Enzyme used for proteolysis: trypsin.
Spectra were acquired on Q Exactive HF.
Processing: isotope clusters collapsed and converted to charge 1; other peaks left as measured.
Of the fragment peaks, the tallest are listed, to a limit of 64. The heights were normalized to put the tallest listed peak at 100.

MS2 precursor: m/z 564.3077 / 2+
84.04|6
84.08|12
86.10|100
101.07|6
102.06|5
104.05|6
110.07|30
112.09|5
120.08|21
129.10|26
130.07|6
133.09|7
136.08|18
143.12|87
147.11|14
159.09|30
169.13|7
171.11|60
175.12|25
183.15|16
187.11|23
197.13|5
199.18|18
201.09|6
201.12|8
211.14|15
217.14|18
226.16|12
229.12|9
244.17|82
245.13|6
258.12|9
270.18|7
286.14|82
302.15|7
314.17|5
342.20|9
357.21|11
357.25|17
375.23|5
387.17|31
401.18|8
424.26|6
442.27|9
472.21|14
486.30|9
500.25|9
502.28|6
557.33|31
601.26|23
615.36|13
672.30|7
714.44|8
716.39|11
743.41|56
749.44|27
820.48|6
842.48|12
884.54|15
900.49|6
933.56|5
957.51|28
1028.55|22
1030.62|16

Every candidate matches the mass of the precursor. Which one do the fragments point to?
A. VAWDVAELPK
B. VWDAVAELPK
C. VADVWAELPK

VADVWAELPK, candidate C. Number of matched b and y ions: 9 for A, 9 for B and 11 for C.

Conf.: firm
Assigned peaks: 84.04 is immonium E-H2O, 84.08 is immonium K-NH3, 86.10 is immonium L/I, 102.06 is immonium E, 129.10 is y1-H2O, 143.12 is a2, 147.11 is y1, 159.09 is immonium W, 171.11 is b2, 183.15 is int. LP-CO, 201.09 is int. AE, 211.14 is int. LP, 226.16 is y2-H2O, 244.17 is y2, 258.12 is int. WA, 286.14 is b3, 314.17 is int. AEL, 357.25 is y3, 387.17 is int. WAE, 401.18 is int. DVW, 486.30 is y4, 500.25 is int. WAEL, 557.33 is y5, 743.41 is y6, 842.48 is y7, 957.51 is y8, 1028.55 is y9